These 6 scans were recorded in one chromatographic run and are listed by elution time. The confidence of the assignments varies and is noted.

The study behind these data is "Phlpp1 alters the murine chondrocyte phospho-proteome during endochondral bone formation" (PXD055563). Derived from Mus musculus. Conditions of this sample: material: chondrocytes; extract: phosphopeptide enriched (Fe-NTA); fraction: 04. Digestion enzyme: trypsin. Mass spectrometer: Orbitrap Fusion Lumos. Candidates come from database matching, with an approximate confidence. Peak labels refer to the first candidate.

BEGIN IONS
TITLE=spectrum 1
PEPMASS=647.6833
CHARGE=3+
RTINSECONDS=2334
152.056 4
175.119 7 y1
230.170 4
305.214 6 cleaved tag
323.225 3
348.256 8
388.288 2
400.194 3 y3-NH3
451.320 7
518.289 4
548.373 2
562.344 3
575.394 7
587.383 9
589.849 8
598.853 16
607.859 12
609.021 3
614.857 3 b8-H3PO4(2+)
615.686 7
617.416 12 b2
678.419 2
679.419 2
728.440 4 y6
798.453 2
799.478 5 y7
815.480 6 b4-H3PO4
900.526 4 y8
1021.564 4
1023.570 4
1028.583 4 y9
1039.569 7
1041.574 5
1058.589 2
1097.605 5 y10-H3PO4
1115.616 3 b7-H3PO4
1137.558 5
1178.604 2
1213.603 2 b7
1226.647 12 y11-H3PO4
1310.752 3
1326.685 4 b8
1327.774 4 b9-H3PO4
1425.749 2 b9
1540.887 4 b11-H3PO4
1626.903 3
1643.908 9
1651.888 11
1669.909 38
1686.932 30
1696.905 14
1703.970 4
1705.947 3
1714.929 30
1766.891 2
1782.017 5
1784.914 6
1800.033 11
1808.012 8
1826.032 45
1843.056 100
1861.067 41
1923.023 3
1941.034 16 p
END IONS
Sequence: [TMTpro]-RRES[Phospho]QTALVVNQR 90%
Mass error: +0.2 ppm; Share of listed intensity explained: 17%; Bond coverage: 8 of 12; Precursor neutral mass: 1940.028 Da

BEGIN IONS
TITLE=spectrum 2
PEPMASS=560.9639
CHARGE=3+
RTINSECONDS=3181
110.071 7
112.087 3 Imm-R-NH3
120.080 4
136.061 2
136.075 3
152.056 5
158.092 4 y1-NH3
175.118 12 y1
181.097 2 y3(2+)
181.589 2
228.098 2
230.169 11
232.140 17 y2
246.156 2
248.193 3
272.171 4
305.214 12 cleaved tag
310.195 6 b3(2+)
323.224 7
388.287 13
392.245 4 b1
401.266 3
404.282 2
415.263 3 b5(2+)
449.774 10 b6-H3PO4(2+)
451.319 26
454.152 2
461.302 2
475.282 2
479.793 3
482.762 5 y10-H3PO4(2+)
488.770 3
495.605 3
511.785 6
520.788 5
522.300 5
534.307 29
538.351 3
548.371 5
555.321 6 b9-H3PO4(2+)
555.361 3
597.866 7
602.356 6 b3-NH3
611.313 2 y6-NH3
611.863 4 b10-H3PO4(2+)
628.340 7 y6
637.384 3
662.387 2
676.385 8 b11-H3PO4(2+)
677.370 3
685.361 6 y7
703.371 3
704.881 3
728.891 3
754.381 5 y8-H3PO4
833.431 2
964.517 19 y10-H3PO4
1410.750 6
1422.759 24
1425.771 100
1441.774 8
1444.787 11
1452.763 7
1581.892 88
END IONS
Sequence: [TMTpro]-SARPLS[Phospho]GPGIEGR 99%
Mass error: +1.1 ppm; Share of listed intensity explained: 24%; Bond coverage: 8 of 12; Precursor neutral mass: 1679.870 Da

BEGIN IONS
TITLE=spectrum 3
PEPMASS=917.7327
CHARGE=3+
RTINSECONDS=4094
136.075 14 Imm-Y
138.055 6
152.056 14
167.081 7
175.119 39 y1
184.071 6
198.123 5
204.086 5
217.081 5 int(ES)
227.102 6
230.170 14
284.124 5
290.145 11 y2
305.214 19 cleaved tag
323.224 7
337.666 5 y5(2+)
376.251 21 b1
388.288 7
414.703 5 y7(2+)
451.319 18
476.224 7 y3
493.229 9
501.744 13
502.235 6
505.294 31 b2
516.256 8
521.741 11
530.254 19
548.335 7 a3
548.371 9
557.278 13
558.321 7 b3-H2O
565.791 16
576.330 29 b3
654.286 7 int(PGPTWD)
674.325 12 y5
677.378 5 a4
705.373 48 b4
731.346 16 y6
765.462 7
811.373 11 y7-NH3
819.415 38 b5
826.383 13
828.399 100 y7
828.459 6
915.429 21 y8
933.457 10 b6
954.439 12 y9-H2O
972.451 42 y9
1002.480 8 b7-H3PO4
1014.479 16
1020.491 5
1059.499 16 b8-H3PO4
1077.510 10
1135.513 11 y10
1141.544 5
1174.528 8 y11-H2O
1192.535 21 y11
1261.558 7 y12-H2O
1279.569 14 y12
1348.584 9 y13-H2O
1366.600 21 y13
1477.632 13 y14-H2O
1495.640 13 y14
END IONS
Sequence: [TMTpro]-AEAENNS[Phospho]GVESSGYGSPGPTWDR 98%
Mass error: -0.7 ppm; Share of listed intensity explained: 71%; Bond coverage: 19 of 22; Precursor neutral mass: 2750.176 Da

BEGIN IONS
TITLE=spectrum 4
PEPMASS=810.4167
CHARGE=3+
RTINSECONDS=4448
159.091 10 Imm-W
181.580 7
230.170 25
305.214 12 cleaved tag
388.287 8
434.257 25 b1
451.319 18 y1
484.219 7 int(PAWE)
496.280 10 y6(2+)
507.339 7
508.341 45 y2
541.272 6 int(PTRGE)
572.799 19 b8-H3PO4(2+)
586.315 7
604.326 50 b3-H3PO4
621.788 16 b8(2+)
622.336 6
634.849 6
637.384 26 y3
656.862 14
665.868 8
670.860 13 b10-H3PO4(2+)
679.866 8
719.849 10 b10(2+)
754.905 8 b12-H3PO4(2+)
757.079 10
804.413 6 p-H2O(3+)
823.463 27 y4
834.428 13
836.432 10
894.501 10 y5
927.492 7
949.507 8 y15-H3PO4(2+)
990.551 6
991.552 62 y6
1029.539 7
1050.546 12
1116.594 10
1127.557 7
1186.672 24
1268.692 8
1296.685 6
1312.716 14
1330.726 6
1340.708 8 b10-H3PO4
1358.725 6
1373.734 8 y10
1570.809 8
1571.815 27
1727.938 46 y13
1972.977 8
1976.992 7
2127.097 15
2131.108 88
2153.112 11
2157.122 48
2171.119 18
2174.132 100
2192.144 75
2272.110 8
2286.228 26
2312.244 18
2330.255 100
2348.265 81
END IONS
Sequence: [TMTpro]-ETS[Phospho]PTRGEPVPAWEGK[TMTpro] 45% or [TMTpro]-ETSPT[Phospho]RGEPVPAWEGK[TMTpro] 45% or [TMTpro]-ET[Phospho]SPTRGEPVPAWEGK[TMTpro] 5%
Precursor neutral mass: 2428.228 Da

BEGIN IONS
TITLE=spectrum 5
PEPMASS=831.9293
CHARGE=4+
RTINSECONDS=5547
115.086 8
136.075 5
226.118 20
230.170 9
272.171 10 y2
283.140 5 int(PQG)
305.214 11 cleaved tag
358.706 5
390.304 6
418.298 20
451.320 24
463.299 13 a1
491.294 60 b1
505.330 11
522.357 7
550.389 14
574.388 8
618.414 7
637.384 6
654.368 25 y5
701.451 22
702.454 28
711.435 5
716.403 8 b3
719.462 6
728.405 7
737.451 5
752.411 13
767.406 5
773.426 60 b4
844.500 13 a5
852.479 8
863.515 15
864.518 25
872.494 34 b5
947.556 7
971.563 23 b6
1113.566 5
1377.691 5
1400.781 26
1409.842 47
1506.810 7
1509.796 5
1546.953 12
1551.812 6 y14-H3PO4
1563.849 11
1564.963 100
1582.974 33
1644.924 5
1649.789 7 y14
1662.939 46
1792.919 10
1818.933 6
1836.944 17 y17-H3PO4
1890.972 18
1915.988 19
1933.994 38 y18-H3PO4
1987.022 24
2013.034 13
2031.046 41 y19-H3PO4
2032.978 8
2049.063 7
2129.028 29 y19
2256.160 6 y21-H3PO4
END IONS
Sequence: [TMTpro]-WPQGVVPQPPPSTPATTEITTT[Phospho]PERPR 30% or [TMTpro]-WPQGVVPQPPPSTPATT[Phospho]EITTTPERPR 15% or [TMTpro]-WPQGVVPQPPPSTPAT[Phospho]TEITTTPERPR 15% or [TMTpro]-WPQGVVPQPPPSTPATTEITT[Phospho]TPERPR 10%
Precursor neutral mass: 3323.688 Da

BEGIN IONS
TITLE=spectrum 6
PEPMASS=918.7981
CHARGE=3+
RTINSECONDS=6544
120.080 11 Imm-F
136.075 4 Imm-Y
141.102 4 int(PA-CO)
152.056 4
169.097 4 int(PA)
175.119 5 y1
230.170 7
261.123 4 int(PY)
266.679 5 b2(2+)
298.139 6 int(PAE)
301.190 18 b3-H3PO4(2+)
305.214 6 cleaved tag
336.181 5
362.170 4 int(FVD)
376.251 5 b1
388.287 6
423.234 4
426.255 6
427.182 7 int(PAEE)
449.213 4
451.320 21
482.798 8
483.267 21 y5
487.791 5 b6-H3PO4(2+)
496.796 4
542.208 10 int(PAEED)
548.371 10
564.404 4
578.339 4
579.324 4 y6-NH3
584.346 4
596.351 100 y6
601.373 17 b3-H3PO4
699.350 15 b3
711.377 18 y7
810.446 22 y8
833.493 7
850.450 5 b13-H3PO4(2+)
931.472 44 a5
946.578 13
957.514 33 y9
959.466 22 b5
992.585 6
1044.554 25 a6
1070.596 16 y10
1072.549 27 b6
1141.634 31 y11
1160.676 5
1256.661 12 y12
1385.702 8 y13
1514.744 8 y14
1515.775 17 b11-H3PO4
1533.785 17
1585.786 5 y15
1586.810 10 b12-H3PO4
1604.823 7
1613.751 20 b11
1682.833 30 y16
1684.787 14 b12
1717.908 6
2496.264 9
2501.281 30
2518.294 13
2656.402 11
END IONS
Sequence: [TMTpro]-ARS[Phospho]PYLPAEEDALFVDLPGGPR 99%
Mass error: -0.9 ppm; Share of listed intensity explained: 74%; Bond coverage: 17 of 21; Precursor neutral mass: 2753.372 Da